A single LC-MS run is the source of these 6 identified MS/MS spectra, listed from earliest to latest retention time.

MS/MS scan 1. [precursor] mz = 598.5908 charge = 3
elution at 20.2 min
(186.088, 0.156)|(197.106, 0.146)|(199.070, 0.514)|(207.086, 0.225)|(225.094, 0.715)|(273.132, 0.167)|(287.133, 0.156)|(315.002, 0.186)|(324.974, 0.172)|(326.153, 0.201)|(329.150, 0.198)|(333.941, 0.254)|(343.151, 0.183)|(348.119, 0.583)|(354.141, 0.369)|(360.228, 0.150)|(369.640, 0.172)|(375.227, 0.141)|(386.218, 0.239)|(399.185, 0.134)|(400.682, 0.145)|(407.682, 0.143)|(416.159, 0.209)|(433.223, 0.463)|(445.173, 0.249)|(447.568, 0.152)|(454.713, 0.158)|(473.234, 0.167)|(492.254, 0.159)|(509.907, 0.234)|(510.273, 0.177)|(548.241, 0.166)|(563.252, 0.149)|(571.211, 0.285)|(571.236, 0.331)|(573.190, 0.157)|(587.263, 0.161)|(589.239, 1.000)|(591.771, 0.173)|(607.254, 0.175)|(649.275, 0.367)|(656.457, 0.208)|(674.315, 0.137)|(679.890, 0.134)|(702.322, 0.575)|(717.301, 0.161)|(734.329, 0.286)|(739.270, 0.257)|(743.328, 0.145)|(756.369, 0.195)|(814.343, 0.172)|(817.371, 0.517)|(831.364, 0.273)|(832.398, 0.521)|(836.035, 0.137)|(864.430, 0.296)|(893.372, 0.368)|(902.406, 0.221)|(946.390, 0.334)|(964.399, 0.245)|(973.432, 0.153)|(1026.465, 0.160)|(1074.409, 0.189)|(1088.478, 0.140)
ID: SHYSNIEANESEEER [high, 90%]
Formula: C72H108N22O32 | Monoisotopic mass: 1792.7500 Da | Explained intensity: 29% | Backbone bonds with an ion: 6 of 14 | Precursor neutral mass: 1792.751 Da
Marked peaks:
649.275	y5
225.094	b2 +SH
589.239	b5 +YSN
702.322	b6 +I
831.364	b7 +E
902.406	b8 +A
287.133	y2-17
946.390	y8-17
207.086	b2-18
571.236	b5-18
343.151	b6-17^2
814.343	b7-17
197.106	a2

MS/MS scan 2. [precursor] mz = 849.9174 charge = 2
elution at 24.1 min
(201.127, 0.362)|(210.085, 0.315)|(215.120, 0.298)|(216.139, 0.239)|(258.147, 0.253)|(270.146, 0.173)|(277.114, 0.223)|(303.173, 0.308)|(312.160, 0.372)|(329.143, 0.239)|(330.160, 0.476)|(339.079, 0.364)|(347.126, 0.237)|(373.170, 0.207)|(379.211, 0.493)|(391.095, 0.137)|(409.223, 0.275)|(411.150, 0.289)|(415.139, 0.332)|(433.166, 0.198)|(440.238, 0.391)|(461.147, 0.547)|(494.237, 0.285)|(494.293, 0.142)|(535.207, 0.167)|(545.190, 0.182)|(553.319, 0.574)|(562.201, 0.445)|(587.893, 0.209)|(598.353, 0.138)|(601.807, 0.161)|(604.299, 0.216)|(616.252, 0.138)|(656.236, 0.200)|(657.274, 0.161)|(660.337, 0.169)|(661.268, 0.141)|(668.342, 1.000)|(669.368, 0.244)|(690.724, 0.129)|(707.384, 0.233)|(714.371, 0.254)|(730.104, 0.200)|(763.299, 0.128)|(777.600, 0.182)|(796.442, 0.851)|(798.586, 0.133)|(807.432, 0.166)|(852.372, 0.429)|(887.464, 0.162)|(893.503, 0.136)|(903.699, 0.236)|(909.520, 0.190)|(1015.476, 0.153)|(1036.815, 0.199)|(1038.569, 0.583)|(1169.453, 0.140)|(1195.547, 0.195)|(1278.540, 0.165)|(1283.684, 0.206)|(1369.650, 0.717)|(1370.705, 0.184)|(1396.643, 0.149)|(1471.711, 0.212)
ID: VETSDEEIKDLHQR [very high, 98%]
Formula: C70H115N21O28 | Monoisotopic mass: 1697.8220 Da | Explained intensity: 38% | Backbone bonds with an ion: 8 of 13 | Precursor neutral mass: 1697.820 Da
Marked peaks:
303.173	y2 +QR
440.238	y3 +H
553.319	y4 +L
668.342	y5 +D
796.442	y6 +K
909.520	y7 +I
1038.569	y8 +E
1369.650	y11 +SDE
330.160	b3 +VET
661.268	b6 +SDE
1396.643	b12
312.160	b3-18
201.127	a2
461.147	internal-SDEE

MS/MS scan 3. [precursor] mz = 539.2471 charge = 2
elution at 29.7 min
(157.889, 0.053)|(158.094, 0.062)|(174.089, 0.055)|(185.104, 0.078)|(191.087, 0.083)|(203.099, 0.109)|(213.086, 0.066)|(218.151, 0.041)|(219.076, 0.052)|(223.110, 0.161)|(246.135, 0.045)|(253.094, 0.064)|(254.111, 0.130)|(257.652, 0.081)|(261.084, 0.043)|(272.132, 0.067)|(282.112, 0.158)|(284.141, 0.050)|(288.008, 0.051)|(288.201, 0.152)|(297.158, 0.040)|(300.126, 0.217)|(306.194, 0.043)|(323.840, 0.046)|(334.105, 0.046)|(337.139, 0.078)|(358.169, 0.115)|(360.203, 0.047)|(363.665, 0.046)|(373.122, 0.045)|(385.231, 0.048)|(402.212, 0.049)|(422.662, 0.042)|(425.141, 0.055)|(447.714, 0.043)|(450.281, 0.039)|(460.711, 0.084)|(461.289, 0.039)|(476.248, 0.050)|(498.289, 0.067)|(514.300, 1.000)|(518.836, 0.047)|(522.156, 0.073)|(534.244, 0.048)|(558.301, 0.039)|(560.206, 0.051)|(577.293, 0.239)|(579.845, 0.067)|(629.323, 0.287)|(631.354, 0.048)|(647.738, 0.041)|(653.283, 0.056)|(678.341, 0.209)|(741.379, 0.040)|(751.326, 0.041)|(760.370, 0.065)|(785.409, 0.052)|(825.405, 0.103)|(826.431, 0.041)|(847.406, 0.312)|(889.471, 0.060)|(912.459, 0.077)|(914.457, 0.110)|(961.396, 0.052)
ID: ETSMDPELR [very high, 99%]
Formula: C43H72N12O18S | Monoisotopic mass: 1076.4808 Da | Explained intensity: 36% | Backbone bonds with an ion: 5 of 8 | Precursor neutral mass: 1076.480 Da
Marked peaks:
288.201	y2 +LR
514.300	y4 +PE
257.652	y4^2
629.323	y5 +D
760.370	y6 +M
847.406	y7 +S
158.094	y1-17
213.086	b2-18
203.099	a2
334.105	internal-SMD

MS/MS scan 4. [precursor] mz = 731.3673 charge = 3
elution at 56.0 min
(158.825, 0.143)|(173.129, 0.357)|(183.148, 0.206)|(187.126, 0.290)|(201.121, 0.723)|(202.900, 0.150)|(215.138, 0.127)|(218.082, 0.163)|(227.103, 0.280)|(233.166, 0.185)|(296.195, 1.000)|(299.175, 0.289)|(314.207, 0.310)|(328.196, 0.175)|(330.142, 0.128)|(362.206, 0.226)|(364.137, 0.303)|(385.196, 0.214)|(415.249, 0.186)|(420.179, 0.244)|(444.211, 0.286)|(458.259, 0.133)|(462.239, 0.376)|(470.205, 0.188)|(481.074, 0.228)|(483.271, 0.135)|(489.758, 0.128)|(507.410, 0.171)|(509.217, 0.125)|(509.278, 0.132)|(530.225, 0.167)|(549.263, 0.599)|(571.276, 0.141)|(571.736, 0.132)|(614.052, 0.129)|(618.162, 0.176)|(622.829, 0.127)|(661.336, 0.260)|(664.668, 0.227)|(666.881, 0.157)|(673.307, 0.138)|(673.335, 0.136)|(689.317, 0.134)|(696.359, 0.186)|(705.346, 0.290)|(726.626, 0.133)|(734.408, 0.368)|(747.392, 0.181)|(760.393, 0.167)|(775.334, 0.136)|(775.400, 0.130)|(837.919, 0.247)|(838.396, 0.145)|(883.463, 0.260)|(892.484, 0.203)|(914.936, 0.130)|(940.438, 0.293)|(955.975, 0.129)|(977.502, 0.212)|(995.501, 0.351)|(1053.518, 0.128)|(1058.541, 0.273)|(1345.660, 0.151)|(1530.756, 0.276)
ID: VTIFGGSAGGTSVSSHVVSPMSK [high, 90%]
Formula: C94H154N26O32S | Monoisotopic mass: 2191.0943 Da | Explained intensity: 36% | Backbone bonds with an ion: 10 of 22 | Precursor neutral mass: 2191.080 Da
Marked peaks:
462.239	y4
549.263	y5 +S
747.392	y7 +VV
1058.541	y10 +SSH
622.829	y12^2 +SV
1345.660	y13 +T
673.335	y13^2
1530.756	y16 +AGG
837.919	y18^2 +GS
664.668	y21^3 +IFG
201.121	b2 +VT
314.207	b3 +I
296.195	b3-18
173.129	a2
362.206	internal-TIF

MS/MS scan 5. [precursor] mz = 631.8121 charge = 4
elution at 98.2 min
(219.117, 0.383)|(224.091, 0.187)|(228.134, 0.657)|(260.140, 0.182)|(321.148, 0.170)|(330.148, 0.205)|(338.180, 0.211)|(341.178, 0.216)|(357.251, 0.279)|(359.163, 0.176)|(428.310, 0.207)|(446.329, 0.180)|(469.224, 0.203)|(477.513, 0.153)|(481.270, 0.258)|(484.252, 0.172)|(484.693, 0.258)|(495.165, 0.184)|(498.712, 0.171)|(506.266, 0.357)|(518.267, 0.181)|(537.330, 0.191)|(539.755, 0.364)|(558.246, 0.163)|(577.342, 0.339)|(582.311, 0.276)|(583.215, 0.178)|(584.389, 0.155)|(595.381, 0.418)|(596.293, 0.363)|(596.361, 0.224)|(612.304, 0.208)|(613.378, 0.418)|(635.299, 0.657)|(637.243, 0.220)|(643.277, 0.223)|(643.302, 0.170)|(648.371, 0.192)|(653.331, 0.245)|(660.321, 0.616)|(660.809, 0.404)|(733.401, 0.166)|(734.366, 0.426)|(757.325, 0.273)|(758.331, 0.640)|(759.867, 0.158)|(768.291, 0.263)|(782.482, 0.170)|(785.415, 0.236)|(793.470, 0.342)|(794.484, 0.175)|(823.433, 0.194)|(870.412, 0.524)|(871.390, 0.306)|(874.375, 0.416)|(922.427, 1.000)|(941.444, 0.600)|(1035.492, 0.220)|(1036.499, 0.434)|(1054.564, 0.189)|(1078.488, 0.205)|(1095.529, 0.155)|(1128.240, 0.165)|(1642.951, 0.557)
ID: THGSAGHSETLLQAVLGMVETETR [high, 90%]
Formula: C105H174N32O38S | Monoisotopic mass: 2523.2388 Da | Explained intensity: 23% | Backbone bonds with an ion: 8 of 23 | Precursor neutral mass: 2523.219 Da
Marked peaks:
506.266	y4
635.299	y5 +E
734.366	y6 +V
922.427	y8 +GM
518.267	y9^2 +L
1078.488	b11
539.755	b11^2
596.293	b12^2 +L
660.321	b13^2 +Q
359.163	b8-18^2

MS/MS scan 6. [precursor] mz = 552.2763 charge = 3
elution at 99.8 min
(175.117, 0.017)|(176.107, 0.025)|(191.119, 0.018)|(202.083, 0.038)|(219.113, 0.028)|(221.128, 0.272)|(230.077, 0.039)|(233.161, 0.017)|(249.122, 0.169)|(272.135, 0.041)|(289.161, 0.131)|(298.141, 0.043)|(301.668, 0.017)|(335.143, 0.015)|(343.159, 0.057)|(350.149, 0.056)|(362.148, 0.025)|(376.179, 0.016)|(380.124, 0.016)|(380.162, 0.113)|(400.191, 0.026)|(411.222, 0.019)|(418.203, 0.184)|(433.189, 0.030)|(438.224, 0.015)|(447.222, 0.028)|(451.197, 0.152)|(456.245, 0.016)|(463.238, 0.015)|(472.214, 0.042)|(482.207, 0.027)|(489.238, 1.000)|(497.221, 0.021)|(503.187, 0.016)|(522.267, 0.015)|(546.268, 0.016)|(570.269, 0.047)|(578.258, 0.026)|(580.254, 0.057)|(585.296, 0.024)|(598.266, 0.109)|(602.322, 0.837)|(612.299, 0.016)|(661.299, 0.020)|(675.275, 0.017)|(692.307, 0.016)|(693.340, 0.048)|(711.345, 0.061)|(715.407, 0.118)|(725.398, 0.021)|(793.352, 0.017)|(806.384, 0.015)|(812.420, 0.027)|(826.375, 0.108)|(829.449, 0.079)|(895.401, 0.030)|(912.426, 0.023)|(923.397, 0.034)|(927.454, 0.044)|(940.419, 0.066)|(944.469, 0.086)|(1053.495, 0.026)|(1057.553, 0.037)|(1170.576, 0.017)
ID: TFMAFLDNLLAENR [very high, 99%]
Formula: C74H115N19O22S | Monoisotopic mass: 1653.8185 Da | Explained intensity: 91% | Backbone bonds with an ion: 12 of 13 | Precursor neutral mass: 1653.807 Da
Marked peaks:
175.117	y1 +R
289.161	y2 +N
418.203	y3 +E
489.238	y4 +A
602.322	y5 +L
301.668	y5^2
715.407	y6 +L
829.449	y7 +N
944.469	y8 +D
1057.553	y9 +L
249.122	b2 +TF
380.162	b3 +M
451.197	b4 +A
598.266	b5 +F
711.345	b6 +L
826.375	b7 +D
940.419	b8 +N
1053.495	b9 +L
272.135	y2-17
400.191	y3-18
472.214	y4-17
585.296	y5-17
812.420	y7-17
927.454	y8-17
362.148	b3-18
433.189	b4-18
580.254	b5-18
693.340	b6-18
923.397	b8-17
221.128	a2
570.269	a5
912.426	a8
546.268	precursor-18^3
191.119	internal-AF-28
202.083	internal-DN-28
219.113	internal-AF
230.077	internal-DN
343.159	internal-LDN
350.149	internal-FMA
447.222	internal-AFLD
456.245	internal-LDNL
497.221	internal-FMAF

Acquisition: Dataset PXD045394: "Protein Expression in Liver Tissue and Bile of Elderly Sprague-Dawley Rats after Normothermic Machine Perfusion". Organism(s): Rattus norvegicus. Experimental condition: strain: Sprague-Dawley; material: liver tissue. The peptides result from digestion with trypsin. The instrument used was impact II.